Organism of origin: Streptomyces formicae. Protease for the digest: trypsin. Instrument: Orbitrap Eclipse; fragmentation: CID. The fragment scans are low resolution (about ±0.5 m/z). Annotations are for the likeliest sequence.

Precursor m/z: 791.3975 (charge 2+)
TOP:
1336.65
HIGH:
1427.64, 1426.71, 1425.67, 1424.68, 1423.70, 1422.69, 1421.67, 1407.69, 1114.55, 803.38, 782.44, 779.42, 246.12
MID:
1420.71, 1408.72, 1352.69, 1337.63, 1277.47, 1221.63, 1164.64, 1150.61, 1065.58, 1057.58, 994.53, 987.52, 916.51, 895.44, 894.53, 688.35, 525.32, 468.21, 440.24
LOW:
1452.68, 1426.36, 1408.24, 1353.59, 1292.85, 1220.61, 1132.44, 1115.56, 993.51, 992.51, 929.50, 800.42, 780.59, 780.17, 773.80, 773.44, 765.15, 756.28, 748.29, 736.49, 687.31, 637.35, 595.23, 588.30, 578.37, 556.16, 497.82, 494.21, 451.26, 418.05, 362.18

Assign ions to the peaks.
y2 = 246.12, y5 = 595.23, y7 = 779.42, y8 = 894.53, y9 = 1057.58, y10 = 1114.55, b1 = 468.21, b2 = 525.32, b3 = 688.35, b4 = 803.38, b5 = 916.51, b6 = 987.52, b7 = 1150.61, b8 = 1221.63, b9 = 1336.65, b10 = 1407.69, a1 = 440.24, parent-H2O++ = 782.44, y10 M+1 = 1115.56, b9 M+1 = 1337.63

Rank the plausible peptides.
[+304.2071]-YGYDLAYADAR, probability 99%